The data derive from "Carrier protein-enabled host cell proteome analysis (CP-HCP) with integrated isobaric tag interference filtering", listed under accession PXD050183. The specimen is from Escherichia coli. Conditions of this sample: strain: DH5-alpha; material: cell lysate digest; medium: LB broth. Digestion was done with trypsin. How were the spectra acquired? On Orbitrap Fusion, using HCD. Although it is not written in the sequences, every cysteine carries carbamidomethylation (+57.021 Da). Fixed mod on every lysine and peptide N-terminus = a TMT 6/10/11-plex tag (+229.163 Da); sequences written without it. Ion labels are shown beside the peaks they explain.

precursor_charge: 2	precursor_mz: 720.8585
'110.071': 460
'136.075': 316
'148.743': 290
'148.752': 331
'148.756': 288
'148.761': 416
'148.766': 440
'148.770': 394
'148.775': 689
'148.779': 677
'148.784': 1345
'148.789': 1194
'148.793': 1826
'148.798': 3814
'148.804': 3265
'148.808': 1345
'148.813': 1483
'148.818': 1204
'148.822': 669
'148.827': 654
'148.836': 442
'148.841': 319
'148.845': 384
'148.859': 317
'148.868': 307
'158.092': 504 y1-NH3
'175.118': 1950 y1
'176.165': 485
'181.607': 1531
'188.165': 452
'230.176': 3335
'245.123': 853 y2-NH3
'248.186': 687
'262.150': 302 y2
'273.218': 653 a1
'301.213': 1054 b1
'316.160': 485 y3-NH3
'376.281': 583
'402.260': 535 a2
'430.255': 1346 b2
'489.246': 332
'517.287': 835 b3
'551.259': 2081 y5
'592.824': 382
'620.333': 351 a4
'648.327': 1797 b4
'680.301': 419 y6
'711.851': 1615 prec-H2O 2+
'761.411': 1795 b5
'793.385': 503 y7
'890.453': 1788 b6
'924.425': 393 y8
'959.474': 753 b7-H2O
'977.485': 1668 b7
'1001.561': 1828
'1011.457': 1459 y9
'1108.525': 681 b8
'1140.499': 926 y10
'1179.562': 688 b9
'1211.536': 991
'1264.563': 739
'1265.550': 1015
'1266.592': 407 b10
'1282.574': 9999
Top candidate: AESMLESMASR (prob. 0.99)
Modifications: only the fixed ones
Formula: C55[13C]4H102N15[15N]O21S2
Theoretical neutral mass: 1439.6951 Da
Mass error: +5.1 ppm
Source protein: Protein YciE (yciE, P21363)
Organism: Escherichia coli
Precursor neutral mass: 1439.702 Da
Cleavage: one end was not made by the enzyme